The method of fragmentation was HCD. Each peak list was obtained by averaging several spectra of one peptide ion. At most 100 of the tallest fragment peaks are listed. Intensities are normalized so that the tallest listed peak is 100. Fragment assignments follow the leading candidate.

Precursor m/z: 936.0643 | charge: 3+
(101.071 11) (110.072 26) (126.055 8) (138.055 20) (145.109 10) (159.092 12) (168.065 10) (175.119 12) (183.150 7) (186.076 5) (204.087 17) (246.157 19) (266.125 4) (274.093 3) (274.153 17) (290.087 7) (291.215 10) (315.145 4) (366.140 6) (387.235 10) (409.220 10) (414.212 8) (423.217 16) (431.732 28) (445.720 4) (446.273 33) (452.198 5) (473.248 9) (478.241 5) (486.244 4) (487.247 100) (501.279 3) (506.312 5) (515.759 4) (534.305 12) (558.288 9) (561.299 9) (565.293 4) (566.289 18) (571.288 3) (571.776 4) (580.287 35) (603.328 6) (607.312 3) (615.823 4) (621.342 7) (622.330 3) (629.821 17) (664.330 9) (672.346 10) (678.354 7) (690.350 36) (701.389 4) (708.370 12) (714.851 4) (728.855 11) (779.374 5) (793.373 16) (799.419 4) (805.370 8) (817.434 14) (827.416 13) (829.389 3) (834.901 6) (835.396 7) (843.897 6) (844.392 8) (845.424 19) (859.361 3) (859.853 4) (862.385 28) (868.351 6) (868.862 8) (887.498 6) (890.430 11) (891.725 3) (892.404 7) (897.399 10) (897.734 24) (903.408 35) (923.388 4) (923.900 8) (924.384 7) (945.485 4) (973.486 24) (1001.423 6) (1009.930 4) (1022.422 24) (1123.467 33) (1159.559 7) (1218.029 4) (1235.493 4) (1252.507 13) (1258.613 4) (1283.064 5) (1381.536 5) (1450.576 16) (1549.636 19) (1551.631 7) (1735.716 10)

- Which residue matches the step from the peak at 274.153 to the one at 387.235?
  Here the gap is 113.082, a match for leucine or isoleucine (L/I) with its residue mass of 113.084.

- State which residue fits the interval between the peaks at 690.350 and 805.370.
  The interval measures 115.020 and matches aspartate (D), residue mass 115.027.

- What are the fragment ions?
  imm. Q (101.071), imm. H (110.072), cleaved tag (145.109), imm. W (159.092), y1 (175.119), y2 (246.157), internal HQ (266.125), b1 (274.153), internal QW (315.145), b2 (387.235), b6-H2O++ (414.212), b6++ (423.217), y4 (446.273), internal HQW (452.198), b7-H2O++ (478.241), b7++ (487.247), a3 (506.312), b3 (534.305), y5 (561.299), b8-H2O++ (571.288), b8-NH3++ (571.776), b8++ (580.287), b4-H2O (603.328), b4 (621.342), b9++ (629.821), b10-H3PO4++ (664.330), y6 (690.350), b5 (708.370), b11-H3PO4++ (728.855), b12-H3PO4++ (793.373), y7 (805.370), a6 (817.434), b6-H2O (827.416), b13-H3PO4++ (843.897), b13-H3PO4++ M+1 (844.392), b6 (845.424), y8 (862.385), parent-H3PO4+++ (903.408), a7 (945.485), b7 (973.486), b15++ (1001.423), b16-H3PO4++ (1009.930), y9 (1022.422), y10 (1123.467), b8 (1159.559), y21-H3PO4++ (1218.029), y11-NH3 (1235.493), y11 (1252.507), y13-H3PO4 (1450.576), y14-H3PO4 (1549.636), y15-H3PO4 (1735.716)

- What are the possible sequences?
  [iTRAQ4plex]-ELFSSHQWVS[Phospho]EETC[Carbamidomethyl]GDEDSLAR
Confidence: 99%

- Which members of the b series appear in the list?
  b1, b2, b3, b4, b5, b6, b7, b8, b9 and b15.

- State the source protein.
  Tyrosine-protein phosphatase non-receptor type 1 (Ptpn1, P35821), residues 326 to 347.